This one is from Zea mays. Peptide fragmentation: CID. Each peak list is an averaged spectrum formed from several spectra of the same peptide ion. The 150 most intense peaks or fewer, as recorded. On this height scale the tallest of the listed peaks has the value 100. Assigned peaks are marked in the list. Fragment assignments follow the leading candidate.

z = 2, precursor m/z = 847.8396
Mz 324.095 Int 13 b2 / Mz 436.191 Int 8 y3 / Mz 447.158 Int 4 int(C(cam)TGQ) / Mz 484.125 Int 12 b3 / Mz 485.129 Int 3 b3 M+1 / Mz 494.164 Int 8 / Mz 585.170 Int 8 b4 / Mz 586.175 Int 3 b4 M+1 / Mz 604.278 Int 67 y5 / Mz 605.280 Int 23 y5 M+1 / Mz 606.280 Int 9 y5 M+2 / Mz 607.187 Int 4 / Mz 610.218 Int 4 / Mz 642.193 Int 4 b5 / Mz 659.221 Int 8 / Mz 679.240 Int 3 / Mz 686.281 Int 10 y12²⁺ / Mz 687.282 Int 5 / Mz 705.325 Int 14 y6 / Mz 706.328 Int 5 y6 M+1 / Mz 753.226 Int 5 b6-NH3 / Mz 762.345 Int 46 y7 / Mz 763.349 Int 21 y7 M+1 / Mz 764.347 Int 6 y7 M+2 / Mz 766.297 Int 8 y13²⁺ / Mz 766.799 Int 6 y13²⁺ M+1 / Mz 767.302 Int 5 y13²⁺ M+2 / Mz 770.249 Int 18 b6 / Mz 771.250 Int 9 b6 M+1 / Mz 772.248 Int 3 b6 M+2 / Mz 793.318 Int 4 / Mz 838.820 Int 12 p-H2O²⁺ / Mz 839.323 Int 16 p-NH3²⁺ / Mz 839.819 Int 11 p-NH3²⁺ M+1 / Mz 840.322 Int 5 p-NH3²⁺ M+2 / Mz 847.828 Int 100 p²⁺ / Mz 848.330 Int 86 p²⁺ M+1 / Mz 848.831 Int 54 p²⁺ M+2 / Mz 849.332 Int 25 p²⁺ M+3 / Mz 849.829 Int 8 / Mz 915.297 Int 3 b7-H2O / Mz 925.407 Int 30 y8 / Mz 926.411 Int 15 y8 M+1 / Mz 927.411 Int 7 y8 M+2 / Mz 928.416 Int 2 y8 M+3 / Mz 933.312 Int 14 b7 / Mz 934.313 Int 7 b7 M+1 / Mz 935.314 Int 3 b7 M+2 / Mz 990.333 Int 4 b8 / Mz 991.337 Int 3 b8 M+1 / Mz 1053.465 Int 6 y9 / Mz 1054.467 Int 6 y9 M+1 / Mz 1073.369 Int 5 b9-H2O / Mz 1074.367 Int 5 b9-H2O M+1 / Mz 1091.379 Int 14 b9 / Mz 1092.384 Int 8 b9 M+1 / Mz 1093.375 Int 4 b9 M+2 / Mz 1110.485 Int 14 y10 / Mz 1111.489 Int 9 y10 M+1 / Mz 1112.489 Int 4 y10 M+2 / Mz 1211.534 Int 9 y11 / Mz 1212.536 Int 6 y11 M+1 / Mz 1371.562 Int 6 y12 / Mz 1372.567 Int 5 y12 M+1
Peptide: YC(cam)C(cam)TGQYGTPATC(cam)R (99%)
Modified residues: carbamidomethylation on C2, carbamidomethylation on C3 and carbamidomethylation on C13; Elemental formula: C68H103N21O24S3; Calculated monoisotopic mass: 1693.6647 Da; Matched intensity: 95%; Stretches of unproven order: P10-A11, T12-R14